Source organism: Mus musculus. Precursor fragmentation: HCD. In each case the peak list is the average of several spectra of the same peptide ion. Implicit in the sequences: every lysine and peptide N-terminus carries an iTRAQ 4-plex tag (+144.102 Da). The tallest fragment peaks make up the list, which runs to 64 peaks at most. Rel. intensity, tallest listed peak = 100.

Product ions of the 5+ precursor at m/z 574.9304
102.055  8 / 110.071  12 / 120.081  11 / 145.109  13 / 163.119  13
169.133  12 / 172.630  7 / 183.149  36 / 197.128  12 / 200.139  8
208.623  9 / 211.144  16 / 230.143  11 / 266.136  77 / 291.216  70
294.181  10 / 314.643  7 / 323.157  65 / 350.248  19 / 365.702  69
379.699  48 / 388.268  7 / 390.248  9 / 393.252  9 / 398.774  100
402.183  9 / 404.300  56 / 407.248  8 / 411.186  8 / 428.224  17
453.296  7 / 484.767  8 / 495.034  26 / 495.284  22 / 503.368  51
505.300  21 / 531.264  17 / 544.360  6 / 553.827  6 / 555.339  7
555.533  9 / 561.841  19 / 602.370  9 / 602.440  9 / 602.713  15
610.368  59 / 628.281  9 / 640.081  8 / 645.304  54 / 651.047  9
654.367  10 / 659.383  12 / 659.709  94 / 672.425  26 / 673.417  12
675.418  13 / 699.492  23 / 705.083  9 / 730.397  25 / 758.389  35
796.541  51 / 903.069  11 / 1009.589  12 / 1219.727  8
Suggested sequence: RDDNLPLTEAVRPKT[Phospho]PPVVIK (0.65); else RDDNLPLT[Phospho]EAVRPKTPPVVIK (0.30)
Too few site-determining ions to place the modification firmly.
From protein: Synapse-associated protein 1 (Syap1, Q9D5V6)
Protein positions: 248-268
Taxon: Mus musculus
Peak assignments, taking the likeliest candidate:
291.216 → y1
404.300 → y2
503.368 → y3
602.440 → y4
699.492 → y5
350.248 → y5^2
796.541 → y6
398.774 → y6^2
705.083 → y16^3
208.623 → b2^2
531.264 → b3
266.136 → b3^2
645.304 → b4
323.157 → b4^2
758.389 → b5
379.699 → b5^2
428.224 → b6^2
484.767 → b7^2
903.069 → y14-98^2
628.281 → b4-17
314.643 → b4-17^2
730.397 → a5
555.339 → precursor-98^5
169.133 → internal PV-28
183.149 → internal LP-28
197.128 → internal PV
211.144 → internal LP
294.181 → internal PPV
393.252 → internal PPVV
102.055 → immonium E
145.109 → tag ion
555.533 → precursor-98^5 isotope